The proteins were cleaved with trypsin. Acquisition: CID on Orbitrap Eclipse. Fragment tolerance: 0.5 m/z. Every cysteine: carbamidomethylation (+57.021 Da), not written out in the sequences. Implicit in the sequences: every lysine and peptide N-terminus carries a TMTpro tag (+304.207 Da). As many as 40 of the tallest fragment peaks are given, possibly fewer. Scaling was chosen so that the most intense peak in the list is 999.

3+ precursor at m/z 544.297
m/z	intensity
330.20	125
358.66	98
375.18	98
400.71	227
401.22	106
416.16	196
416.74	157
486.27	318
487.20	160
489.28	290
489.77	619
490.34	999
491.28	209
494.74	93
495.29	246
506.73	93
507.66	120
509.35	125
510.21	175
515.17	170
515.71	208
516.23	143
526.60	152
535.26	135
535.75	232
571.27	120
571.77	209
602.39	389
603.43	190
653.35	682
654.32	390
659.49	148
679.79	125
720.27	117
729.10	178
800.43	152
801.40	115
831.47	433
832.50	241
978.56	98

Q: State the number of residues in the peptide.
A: Residues: 12.

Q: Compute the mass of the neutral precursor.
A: The value is 1629.869 Da, the product of (m/z − 1.00728) and 3.

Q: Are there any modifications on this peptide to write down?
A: Nope.

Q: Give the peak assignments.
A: y3 +TVR (375.18) | y4 +D (490.34) | y5 +Y (653.35) | y6 +F (800.43) | y6++ (400.71) | y9++ +GGD (515.71) | b2 +AL (489.28) | b3 +L (602.39) | b4 +G (659.49) | b6 +GD (831.47) | b6++ (416.16) | b7 +F (978.56) | b7++ (489.77) | b8++ +Y (571.27) | b11++ +DTV (729.10) | y4 M+1 (491.28) | b3 M+1 (603.43) | b6 M+1 (832.50)

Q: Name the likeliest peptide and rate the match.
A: ALLGGDFYDTVR - firm

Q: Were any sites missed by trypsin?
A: No.

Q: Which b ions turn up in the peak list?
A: b2, b3, b4, b6, b7, b8 and b11.

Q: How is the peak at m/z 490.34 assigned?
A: m/z 490.34 = y4; the last 4 residues (DTVR), charge 1+.

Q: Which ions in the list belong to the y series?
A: y3, y4, y5, y6 and y9.